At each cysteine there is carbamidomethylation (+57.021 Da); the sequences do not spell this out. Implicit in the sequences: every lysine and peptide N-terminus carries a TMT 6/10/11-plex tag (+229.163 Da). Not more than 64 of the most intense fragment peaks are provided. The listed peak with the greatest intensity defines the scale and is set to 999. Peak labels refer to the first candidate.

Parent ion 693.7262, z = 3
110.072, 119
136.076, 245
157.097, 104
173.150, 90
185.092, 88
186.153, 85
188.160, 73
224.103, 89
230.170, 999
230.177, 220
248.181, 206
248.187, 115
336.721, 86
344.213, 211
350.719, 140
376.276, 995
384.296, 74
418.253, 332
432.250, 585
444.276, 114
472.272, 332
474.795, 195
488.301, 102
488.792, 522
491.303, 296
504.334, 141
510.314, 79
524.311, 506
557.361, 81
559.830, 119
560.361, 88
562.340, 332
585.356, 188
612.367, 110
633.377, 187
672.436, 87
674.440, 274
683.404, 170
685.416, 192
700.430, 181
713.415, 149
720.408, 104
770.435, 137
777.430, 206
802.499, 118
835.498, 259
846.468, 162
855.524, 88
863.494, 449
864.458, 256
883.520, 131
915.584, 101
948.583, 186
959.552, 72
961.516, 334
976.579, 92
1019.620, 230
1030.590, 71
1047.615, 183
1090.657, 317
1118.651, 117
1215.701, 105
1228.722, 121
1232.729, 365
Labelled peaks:
376.28 y1 +K
491.30 y2 +D
562.34 y3 +A
633.38 y4 +A
720.41 y5 +S
777.43 y6 +G
864.46 y7 +S
961.52 y8 +P
700.43 b5
350.72 b5++
863.49 b6 +Y
432.25 b6++
976.58 b7 +I
488.79 b7++
1047.62 b8 +A
524.31 b8++
1118.65 b9 +A
559.83 b9++
1215.70 b10 +P
612.37 b4-NH3
683.40 b5-NH3
846.47 b6-NH3
959.55 b7-NH3
1030.59 b8-NH3
672.44 a5
835.50 a6
948.58 a7
1019.62 a8
1090.66 a9
157.10 internal-GV
185.09 internal-PS
136.08 imm Y
230.17 intact tag
Peptide candidates:
1. RSGVAYIAAPSGSAADK - confident
PTMs: only the fixed ones
Elemental formula: C85[13C]8H153N23[15N]2O28
Mass error: +2.0 ppm
Explained intensity: 65%
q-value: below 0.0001
Precursor neutral mass: 2078.157 Da
Stretches of unproven order: R1-A5
Further peaks fit a co-eluting peptide: NQLQGLQK (2+, m/z 693.93): b2 472.27, y2 504.33, b3 585.36, y4 674.44, b4 713.42, b5 770.44, y5 802.50, b6 883.52, y6 915.58

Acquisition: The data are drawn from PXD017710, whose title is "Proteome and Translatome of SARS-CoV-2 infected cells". Source species: Homo sapiens. Experimental condition: run type: fraction series; material: cells; fraction: 6. Digestion of the proteins employed trypsin. Which instrument and fragmentation? Q Exactive HF and HCD.